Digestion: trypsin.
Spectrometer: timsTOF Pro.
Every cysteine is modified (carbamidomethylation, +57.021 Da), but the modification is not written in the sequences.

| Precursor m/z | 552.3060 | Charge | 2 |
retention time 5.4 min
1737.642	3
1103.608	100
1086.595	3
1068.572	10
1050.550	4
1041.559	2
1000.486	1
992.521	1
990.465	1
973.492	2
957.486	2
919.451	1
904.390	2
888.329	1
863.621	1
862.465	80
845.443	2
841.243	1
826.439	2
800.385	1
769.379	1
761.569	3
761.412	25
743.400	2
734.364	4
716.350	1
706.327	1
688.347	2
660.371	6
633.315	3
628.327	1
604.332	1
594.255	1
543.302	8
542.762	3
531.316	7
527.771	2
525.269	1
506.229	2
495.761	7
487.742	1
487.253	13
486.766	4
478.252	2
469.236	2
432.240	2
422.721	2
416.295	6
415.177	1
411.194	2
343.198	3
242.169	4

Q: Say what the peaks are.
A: 343.198 (b3); 416.295 (y3); 422.721 (y7-H2O^2); 486.766 (y8-H2O^2); 487.253 (y8-NH3^2); 495.761 (y8^2); 531.316 (y4); 543.302 (precursor-H2O^2); 660.371 (y5); 743.400 (y6-H2O); 761.412 (y6); 845.443 (y7-NH3); 862.465 (y7); 957.486 (b8); 973.492 (y8-NH3)

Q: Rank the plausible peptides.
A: LQTTEDLRK
Probability correct: 99%
Other contenders: none